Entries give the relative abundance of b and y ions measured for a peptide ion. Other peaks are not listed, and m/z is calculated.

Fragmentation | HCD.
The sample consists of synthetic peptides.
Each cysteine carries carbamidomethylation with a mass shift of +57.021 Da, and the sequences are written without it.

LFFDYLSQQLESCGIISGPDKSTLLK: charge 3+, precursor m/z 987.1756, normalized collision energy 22
147.113 23 y1+
260.197 29 y2+
261.160 608 b2+
373.281 10 y3+
408.228 119 b3+
451.271 5 y8++
474.329 9 y4+
479.782 31 y9++
523.255 169 b4+
561.361 8 y5+
579.840 73 y11++
664.893 40 y13++
686.318 286 b5+
689.456 19 y6+
744.908 36 y14++
788.424 135 y15++
799.403 291 b6+
852.945 185 y16++
886.435 67 b7+
909.487 272 y17++
958.557 33 y9+
973.517 322 y18++
1014.493 51 b8+
1037.546 269 y19++
1045.589 40 y10+
1081.062 999 y20++
1137.604 461 y21++
1142.552 53 b9+
1158.673 22 y11+
1219.136 202 y22++
1255.636 37 b10+
1276.649 244 y23++
1350.183 346 y24++
1350.665 552 b24++
1384.678 17 b11+
1423.718 19 y25++
1575.841 8 y15+

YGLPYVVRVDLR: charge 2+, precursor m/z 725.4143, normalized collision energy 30
175.119 209 y1+
221.092 81 b2+
288.203 999 y2+
334.176 45 b3+
403.230 18 y3+
502.298 26 y4+
558.830 326 y9++
615.372 51 y10++
643.883 18 y11++
693.361 55 b6+
948.530 19 b8+
1116.652 95 y9+
1162.625 821 b10+
1275.710 100 b11+

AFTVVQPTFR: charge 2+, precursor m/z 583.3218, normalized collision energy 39
175.119 241 y1+
219.113 395 b2+
320.160 253 b3+
322.187 67 y2+
419.229 10 b4+
423.235 32 y3+
520.288 783 y4+
648.346 395 y5+
747.415 999 y6+
846.483 368 y7+
947.531 460 y8+